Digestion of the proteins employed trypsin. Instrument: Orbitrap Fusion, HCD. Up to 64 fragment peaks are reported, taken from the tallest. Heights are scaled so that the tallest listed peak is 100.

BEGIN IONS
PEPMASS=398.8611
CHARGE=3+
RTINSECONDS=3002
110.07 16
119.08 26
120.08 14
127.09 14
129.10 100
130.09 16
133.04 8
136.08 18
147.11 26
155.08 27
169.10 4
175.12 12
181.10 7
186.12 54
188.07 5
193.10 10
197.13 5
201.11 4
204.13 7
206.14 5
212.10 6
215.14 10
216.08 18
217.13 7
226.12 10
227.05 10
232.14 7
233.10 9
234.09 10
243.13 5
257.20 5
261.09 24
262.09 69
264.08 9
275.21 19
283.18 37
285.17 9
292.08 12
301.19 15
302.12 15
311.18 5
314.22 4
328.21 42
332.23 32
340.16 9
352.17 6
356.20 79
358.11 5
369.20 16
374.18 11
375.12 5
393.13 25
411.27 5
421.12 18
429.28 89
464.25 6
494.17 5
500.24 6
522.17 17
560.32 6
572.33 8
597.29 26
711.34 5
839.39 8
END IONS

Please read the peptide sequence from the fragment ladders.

The uncharged mass of the precursor at m/z 398.8611 (3+) is 1193.561 Da.

From the C-terminus, the y series, with water plus one proton (19.018) as its origin:
y1 147.11: +128.09 = K
y2 275.21: +128.10 = K
y3 332.23: +57.02 = G
y4 429.28: +97.05 = P
y5 560.32: +131.04 = M
From the last y ion to the whole peptide (MH+): 634.25 = a stretch that the mass alone does not identify

b-ion ladder, read starting at the N-terminus, from a single proton (1.007):
b2 262.09: +261.08 = a gap that may be C(+57.02) + T, or M(+15.99) + N (this step gives no order)
b3 393.13: +131.04 = M
b4 522.17: +129.04 = E

Between the cleavages of b 522.17 and y 560.32, by the precursor mass: 113.09 = L/I

Putting the steps together: [261.08]MELMPGKK. This is not a full sequence. Leu and Ile weigh the same, so both are written L.

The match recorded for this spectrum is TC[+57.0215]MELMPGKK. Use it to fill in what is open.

Gap 261.08 -> TC[+57.0215] (261.078)
Its calculated mass is 1193.561 Da, and the precursor gives 1193.561.

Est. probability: 0.99
Fragment matches: y(1)-H2O at 129.10, y(1)-NH3 at 130.09, imm C(cam) at 133.04, y(1) at 147.11, y(4)++ at 215.14, a(2) at 234.09, y(2)-H2O at 257.20, b(2) at 262.09, y(2) at 275.21, internal-PGK at 283.18, y(3)-H2O at 314.22, y(3) at 332.23, internal-MEL at 374.18, b(3)-H2O at 375.12, b(3) at 393.13, y(4)-H2O at 411.27, internal-C[+57.0215]ME at 421.12, y(4) at 429.28, a(4) at 494.17, b(4) at 522.17, y(5) at 560.32
Probably co-isolated: RAGAPFGPGANPMHGR (4+, m/z 398.95): y(1) at 175.12, y(2) at 232.14, b(3) at 285.17, b(4) at 356.20, y(3) at 369.20, y(4) at 500.24, y(5) at 597.29, y(6) at 711.34, y(8) at 839.39